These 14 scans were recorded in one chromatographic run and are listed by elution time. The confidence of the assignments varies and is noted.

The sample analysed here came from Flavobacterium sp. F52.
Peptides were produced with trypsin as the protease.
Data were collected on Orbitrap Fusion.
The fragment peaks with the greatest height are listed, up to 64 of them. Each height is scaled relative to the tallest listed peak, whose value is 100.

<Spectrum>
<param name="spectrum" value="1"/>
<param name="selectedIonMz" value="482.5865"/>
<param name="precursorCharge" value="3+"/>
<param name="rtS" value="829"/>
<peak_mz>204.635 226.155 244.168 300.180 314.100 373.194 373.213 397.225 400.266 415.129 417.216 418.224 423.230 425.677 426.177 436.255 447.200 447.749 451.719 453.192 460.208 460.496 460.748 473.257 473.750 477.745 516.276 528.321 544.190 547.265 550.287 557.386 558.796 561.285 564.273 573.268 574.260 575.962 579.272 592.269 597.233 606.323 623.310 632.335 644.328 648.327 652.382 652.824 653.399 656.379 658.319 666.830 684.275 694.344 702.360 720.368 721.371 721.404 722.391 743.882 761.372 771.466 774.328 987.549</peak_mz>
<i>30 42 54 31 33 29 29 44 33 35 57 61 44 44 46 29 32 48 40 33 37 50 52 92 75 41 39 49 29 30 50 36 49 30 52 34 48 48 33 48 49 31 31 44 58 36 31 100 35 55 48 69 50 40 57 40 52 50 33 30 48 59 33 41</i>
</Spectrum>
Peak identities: 244.168 y2 | 771.466 y7 | 987.549 y9 | 558.796 y10 2+ | 623.310 y11 2+ | 666.830 y12 2+ | 226.155 y2-H2O | 550.287 y10-NH3 2+ | 658.319 y12-NH3 2+
Ranked matches:
1) ISEESENTALKPK (very likely, 90%)
Intensity explained: 16%

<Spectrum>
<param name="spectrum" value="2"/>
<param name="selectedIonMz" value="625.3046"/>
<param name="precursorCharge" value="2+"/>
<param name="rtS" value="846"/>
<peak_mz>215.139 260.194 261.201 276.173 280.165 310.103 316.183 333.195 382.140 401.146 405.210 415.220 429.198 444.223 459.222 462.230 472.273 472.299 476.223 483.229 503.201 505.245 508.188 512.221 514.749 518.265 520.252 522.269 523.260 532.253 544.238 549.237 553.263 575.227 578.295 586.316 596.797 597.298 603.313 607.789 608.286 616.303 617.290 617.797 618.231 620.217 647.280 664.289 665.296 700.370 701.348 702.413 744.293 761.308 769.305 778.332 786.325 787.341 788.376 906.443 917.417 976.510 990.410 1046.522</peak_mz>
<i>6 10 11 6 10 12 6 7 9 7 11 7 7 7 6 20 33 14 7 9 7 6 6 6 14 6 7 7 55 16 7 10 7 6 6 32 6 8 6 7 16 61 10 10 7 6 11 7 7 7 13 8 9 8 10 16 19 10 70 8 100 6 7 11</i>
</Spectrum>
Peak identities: 260.194 y2 | 472.273 y4 | 586.316 y5 | 701.348 y6 | 788.376 y7 | 917.417 y8 | 523.260 y9 2+ | 596.797 y10 2+ | 333.195 b3 | 462.230 b4 | 664.289 b6 | 778.332 b7 | 990.410 b9 | 514.749 y9-NH3 2+ | 444.223 b4-H2O | 761.308 b7-NH3 | 429.198 b8-H2O 2+ | 616.303 p-H2O 2+ | 405.210 int. FKE | 597.298 y10 2+ iso1
Ranked matches:
1) GFKESDNPDLK (near certain, 99%)
Intensity explained: 57%

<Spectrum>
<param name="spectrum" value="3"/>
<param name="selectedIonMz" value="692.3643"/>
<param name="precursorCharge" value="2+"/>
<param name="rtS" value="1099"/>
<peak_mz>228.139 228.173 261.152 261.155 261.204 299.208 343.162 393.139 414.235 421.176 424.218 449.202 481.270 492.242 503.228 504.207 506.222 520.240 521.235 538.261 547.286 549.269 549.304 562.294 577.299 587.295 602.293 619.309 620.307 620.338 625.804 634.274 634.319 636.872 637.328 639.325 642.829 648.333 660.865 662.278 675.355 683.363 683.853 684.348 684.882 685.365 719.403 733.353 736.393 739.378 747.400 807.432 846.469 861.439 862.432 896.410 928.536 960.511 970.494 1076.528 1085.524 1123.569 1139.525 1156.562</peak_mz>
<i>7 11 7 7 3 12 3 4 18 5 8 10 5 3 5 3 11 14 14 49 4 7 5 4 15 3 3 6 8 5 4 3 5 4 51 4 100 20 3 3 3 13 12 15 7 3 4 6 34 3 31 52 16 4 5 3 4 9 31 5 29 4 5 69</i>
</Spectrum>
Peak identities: 261.155 y2 | 424.218 y3 | 538.261 y4 | 637.328 y5 | 736.393 y6 | 807.432 y7 | 970.494 y8 | 1085.524 y9 | 1156.562 y10 | 642.829 y11 2+ | 228.173 b2 | 299.208 b3 | 414.235 b4 | 577.299 b5 | 648.333 b6 | 747.400 b7 | 846.469 b8 | 960.511 b9 | 1123.569 b10 | 562.294 b10 2+ | 619.309 b11 2+ | 521.235 y4-NH3 | 620.307 y5-NH3 | 1139.525 y10-NH3 | 634.319 y11-NH3 2+ | 549.304 a5 | 620.338 a6 | 719.403 a7 | 683.363 p-H2O 2+ | 683.853 p-NH3 2+ | 449.202 int. DYAV
Ranked matches:
1) VKADYAVVNYNK (near certain, 99%)
Intensity explained: 80%

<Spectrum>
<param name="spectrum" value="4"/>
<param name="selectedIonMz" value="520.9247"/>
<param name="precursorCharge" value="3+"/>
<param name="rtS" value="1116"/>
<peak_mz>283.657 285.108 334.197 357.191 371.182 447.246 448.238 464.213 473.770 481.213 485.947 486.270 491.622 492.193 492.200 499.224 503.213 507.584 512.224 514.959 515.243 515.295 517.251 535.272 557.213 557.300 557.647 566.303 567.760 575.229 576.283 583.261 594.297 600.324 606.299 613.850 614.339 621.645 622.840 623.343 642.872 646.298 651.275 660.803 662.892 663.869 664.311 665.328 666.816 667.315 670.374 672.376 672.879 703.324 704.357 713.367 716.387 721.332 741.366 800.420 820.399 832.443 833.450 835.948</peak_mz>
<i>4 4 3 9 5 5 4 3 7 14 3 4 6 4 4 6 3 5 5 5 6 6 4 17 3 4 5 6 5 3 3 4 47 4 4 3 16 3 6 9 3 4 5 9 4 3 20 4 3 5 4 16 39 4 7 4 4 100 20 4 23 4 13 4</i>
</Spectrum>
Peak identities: 448.238 y4 | 535.272 y5 | 664.311 y6 | 721.332 y7 | 820.399 y8 | 481.213 b4 | 594.297 b5 | 741.366 b6 | 371.182 b6 2+ | 646.298 y6-H2O | 703.324 y7-H2O | 576.283 b5-H2O | 566.303 a5 | 713.367 a6 | 515.243 p-NH3 3+
Ranked matches:
1) TQHNLFVGESTAEK (near certain, 99%)
Intensity explained: 49%

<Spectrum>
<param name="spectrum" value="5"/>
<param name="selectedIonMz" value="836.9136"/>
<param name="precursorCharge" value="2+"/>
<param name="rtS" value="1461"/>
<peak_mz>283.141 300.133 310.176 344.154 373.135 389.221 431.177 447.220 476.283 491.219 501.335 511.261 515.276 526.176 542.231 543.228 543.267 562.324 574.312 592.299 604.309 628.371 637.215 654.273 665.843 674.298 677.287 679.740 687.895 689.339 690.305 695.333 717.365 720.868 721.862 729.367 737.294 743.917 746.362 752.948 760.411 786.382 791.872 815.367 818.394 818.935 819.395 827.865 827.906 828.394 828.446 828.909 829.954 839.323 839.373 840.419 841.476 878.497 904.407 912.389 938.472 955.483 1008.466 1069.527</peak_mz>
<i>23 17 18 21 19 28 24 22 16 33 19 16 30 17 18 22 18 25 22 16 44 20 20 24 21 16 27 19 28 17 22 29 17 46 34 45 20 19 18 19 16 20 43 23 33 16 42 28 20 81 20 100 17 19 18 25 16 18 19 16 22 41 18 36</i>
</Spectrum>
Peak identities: 955.483 y8 | 1069.527 y9 | 729.367 y12 2+ | 786.382 y13 2+ | 344.154 b3 | 491.219 b4 | 604.309 b5 | 938.472 y8-NH3 | 720.868 y12-NH3 2+ | 815.367 b7-NH3 | 827.906 p-H2O 2+ | 828.394 p-NH3 2+
Ranked matches:
1) TNQFLNNDHLTVEK (very likely, 90%)
Intensity explained: 26%

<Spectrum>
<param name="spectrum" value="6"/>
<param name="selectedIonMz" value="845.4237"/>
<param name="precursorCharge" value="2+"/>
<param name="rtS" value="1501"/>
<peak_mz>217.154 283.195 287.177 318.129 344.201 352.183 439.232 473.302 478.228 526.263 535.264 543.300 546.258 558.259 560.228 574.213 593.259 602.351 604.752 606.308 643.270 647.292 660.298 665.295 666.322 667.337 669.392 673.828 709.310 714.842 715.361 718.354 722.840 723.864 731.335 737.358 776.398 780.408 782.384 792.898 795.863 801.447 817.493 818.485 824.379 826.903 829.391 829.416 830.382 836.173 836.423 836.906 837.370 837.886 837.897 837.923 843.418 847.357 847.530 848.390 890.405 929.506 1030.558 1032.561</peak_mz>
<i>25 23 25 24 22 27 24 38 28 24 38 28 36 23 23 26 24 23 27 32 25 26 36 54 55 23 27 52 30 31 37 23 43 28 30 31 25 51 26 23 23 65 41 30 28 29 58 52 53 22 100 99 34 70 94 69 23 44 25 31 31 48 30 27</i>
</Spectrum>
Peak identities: 473.302 y4 | 602.351 y5 | 801.447 y7 | 929.506 y8 | 1030.558 y9 | 673.828 y12 2+ | 344.201 b3 | 546.258 b5 | 660.298 b6 | 714.842 y13-NH3 2+ | 643.270 b6-NH3 | 836.423 p-H2O 2+ | 836.906 p-NH3 2+
Ranked matches:
1) MLVSDNTQAQEIVNK (near certain, 99%)
Intensity explained: 26%

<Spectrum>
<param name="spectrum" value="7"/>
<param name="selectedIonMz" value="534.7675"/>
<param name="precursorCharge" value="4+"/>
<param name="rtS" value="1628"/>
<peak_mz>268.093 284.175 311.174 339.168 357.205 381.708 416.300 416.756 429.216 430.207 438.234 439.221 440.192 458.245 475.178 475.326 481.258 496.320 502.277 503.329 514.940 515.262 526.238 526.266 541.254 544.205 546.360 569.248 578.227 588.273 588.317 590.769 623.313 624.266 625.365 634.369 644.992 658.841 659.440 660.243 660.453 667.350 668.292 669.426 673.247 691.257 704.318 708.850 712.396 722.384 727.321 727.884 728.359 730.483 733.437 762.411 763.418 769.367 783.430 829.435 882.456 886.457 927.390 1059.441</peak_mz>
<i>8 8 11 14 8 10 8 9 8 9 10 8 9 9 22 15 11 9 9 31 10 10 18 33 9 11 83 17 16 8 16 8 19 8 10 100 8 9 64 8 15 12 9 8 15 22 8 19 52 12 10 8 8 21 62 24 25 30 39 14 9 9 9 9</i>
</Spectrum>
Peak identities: 475.326 y4 | 546.360 y5 | 659.440 y6 | 730.483 y7 | 667.350 y12 2+ | 658.841 y12-NH3 2+
Ranked matches:
1) AYMNSVHPDYNNAIASLKK (very likely, 90%)
Intensity explained: 18%

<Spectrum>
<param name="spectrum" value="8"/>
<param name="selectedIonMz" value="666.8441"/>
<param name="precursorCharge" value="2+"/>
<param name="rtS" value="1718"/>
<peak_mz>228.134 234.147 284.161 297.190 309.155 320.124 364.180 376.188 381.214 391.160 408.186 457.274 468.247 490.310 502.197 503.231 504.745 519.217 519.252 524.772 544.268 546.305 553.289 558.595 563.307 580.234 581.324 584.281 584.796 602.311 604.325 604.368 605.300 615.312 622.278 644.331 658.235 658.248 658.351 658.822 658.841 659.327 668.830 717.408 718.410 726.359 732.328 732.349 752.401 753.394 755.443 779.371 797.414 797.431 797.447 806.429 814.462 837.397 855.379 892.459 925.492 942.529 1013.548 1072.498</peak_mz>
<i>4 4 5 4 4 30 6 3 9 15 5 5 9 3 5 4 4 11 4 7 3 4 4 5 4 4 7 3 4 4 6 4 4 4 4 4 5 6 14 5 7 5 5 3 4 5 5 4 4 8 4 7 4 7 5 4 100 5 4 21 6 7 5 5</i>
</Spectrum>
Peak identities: 234.147 y2 | 604.325 y5 | 717.408 y6 | 814.462 y7 | 942.529 y8 | 1013.548 y9 | 320.124 b3 | 391.160 b4 | 519.217 b5 | 457.274 y4-H2O | 797.447 y7-NH3 | 925.492 y8-NH3 | 584.796 y11-NH3 2+ | 502.197 b5-NH3 | 581.324 int. PLEQL
Ranked matches:
1) FGDAQPLEQLSK (near certain, 99%)
Intensity explained: 45%

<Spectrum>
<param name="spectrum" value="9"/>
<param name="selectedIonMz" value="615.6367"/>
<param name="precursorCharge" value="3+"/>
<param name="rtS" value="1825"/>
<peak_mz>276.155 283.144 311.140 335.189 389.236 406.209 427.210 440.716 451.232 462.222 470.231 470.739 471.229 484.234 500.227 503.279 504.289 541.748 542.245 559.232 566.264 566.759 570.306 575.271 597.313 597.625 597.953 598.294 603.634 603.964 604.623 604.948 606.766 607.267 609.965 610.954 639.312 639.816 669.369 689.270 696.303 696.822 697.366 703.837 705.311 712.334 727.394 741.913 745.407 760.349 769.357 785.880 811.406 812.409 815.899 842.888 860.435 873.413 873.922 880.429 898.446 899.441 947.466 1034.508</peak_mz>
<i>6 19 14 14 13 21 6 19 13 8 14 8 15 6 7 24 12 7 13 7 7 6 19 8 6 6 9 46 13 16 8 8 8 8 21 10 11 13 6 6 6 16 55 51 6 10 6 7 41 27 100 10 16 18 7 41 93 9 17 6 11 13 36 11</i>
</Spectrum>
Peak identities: 276.155 y2 | 389.236 y3 | 503.279 y4 | 745.407 y6 | 860.435 y7 | 947.466 y8 | 1034.508 y9 | 815.899 y14 2+ | 873.413 y15 2+ | 451.232 b4 | 598.294 b5 | 697.366 b6 | 811.406 b7 | 406.209 b7 2+ | 898.446 b8 | 727.394 y6-H2O | 566.264 y10-NH3 2+ | 880.429 b8-H2O | 440.716 b8-H2O 2+ | 484.234 b9-H2O 2+ | 541.748 b10-H2O 2+ | 542.245 b10-NH3 2+ | 606.766 b11-NH3 2+ | 570.306 a5 | 669.369 a6 | 609.965 p-NH3 3+ | 607.267 b11-NH3 2+ iso1 | 873.922 y15 2+ iso1
Ranked matches:
1) VDVHFVNSSDELNIEK (near certain, 99%)
Intensity explained: 50%

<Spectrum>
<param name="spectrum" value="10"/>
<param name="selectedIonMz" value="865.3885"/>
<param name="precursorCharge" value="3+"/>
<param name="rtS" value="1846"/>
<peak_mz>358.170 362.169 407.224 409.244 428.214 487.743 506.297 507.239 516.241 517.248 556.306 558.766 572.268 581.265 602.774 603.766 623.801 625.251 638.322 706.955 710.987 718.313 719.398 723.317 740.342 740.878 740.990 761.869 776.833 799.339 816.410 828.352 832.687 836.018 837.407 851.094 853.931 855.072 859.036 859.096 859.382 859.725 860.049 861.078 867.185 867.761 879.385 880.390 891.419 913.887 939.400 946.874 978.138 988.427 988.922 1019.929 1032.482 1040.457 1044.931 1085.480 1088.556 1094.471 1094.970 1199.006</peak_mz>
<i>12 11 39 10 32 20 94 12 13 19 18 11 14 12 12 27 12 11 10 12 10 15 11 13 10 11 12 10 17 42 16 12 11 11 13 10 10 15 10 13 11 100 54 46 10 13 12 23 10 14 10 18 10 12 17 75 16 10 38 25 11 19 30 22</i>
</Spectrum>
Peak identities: 407.224 y3 | 506.297 y4 | 837.407 y7 | 516.241 y9 2+ | 913.887 y15 2+ | 1019.929 y17 2+ | 799.339 y20 3+ | 428.214 b4 | 556.306 b5 | 602.774 b10 2+ | 879.385 b15 2+ | 1044.931 b18 2+ | 1094.471 b19 2+ | 507.239 y9-H2O 2+ | 1085.480 b19-H2O 2+ | 859.382 p-H2O 3+ | 859.725 p-NH3 3+ | 358.170 int. NDK | 1094.970 b19 2+ iso1
Ranked matches:
1) VVNDKPDFEC(cam)MVEGHTDDVPYK (very likely, 90%)
Intensity explained: 48%

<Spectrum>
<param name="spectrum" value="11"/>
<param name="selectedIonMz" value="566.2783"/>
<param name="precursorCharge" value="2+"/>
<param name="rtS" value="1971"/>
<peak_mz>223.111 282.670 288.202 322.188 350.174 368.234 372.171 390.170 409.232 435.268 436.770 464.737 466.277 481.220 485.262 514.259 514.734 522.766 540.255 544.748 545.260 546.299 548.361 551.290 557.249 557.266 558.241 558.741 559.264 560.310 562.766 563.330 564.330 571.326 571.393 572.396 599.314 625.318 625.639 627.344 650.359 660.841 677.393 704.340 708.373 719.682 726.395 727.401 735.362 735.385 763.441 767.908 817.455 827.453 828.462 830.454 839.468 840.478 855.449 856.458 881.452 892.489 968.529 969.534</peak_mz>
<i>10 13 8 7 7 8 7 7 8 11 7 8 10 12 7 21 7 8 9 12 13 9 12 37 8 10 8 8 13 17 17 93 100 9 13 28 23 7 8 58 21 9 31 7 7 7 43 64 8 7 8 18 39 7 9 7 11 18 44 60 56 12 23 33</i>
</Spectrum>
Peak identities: 322.188 y2 | 435.268 y3 | 548.361 y4 | 677.393 y5 | 881.452 y7 | 522.766 y8 2+ | 817.455 y7-CH4SO | 514.259 y8-NH3 2+ | 223.111 a2 | 557.266 p-H2O 2+
Ranked matches:
1) SYGM(ox)ELLFR (very likely, 90%)
Intensity explained: 17%
Probably mixed in: ERLDLVELYPYKR (3+), giving 466.277 y3 | 563.330 y4 | 627.344 b5 | 726.395 y5

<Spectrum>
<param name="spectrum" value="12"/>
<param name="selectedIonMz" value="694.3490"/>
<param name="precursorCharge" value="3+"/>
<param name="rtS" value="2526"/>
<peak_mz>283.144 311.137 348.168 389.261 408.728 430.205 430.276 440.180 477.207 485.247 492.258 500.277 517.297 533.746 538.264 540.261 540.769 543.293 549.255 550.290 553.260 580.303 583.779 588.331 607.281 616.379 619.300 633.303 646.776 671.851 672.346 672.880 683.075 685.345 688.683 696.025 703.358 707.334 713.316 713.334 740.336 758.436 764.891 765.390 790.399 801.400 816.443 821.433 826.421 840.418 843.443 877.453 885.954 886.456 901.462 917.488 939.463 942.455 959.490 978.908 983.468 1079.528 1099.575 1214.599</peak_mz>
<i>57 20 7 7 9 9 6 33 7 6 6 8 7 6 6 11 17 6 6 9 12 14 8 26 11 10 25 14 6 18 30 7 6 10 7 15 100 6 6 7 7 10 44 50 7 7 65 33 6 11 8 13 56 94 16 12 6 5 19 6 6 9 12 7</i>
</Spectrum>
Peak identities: 517.297 y4 | 588.331 y5 | 703.358 y6 | 816.443 y7 | 408.728 y7 2+ | 1099.575 y9 | 550.290 y9 2+ | 1214.599 y10 | 671.851 y11 2+ | 764.891 y12 2+ | 821.433 y13 2+ | 885.954 y14 2+ | 959.490 y15 2+ | 311.137 b2 | 440.180 b3 | 553.260 b4 | 540.261 b8 2+ | 633.303 b9 2+ | 685.345 y6-H2O | 283.144 a2 | 430.205 int. WKD | 543.293 int. IWKD | 765.390 y12 2+ iso1 | 886.456 y14 2+ iso1
Ranked matches:
1) YFEIWKDPWIDAEIQK (near certain, 99%)
Intensity explained: 66%

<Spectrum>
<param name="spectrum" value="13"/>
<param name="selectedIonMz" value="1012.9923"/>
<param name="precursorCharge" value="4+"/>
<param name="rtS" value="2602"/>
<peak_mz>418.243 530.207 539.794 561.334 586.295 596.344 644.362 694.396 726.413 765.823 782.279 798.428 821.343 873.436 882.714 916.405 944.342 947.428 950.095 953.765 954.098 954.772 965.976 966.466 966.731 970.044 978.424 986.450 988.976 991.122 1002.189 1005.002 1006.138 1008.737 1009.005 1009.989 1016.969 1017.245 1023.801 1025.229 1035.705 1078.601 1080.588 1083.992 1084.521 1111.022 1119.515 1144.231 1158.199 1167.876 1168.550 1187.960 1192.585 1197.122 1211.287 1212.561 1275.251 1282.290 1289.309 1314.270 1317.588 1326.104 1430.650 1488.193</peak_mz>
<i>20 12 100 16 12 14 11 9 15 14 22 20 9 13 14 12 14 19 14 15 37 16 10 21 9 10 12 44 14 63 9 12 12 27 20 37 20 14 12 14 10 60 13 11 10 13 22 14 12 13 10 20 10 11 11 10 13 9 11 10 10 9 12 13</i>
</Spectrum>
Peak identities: 418.243 y4 | 694.396 y6 | 1078.601 y10 | 539.794 y10 2+ | 596.344 y11 2+ | 965.976 y35 4+ | 991.122 b27 3+ | 644.362 y12-NH3 2+ | 1008.737 p-NH3 4+
Ranked matches:
1) TSSGSGSGFFDQHFSQPFSVKDNWNILPSLSYIGVSR (toss-up, 60%)
2) none of these (toss-up, 40%)

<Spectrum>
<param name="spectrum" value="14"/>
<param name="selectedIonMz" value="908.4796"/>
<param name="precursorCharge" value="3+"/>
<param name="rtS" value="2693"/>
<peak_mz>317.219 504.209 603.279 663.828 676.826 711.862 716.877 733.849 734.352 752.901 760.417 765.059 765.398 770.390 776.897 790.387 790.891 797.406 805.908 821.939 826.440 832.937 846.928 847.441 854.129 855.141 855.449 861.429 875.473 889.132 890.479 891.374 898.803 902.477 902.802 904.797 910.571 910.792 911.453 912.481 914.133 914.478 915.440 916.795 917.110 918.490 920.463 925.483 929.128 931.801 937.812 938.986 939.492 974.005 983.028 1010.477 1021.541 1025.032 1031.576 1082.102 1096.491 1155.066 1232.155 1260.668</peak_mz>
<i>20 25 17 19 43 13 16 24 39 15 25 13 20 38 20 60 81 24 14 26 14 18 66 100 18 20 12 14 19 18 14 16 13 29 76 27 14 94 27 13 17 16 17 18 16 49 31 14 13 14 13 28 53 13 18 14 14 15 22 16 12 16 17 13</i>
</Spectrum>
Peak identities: 317.219 y3 | 760.417 y7 | 847.441 y8 | 918.490 y9 | 1031.576 y10 | 1232.155 y22 2+ | 854.129 y23 3+ | 504.209 b4 | 603.279 b5 | 676.826 b11 2+ | 733.849 b12 2+ | 790.387 b13 2+ | 846.928 b14 2+ | 938.986 b16 2+ | 1260.668 b22 2+ | 974.005 b17-NH3 2+ | 902.477 p-H2O 3+ | 902.802 p-NH3 3+ | 734.352 b12 2+ iso1 | 790.891 b13 2+ iso1 | 939.492 b16 2+ iso1
Ranked matches:
1) YPNEVQEELLHNLLLASENTVIGK (near certain, 99%)
Intensity explained: 50%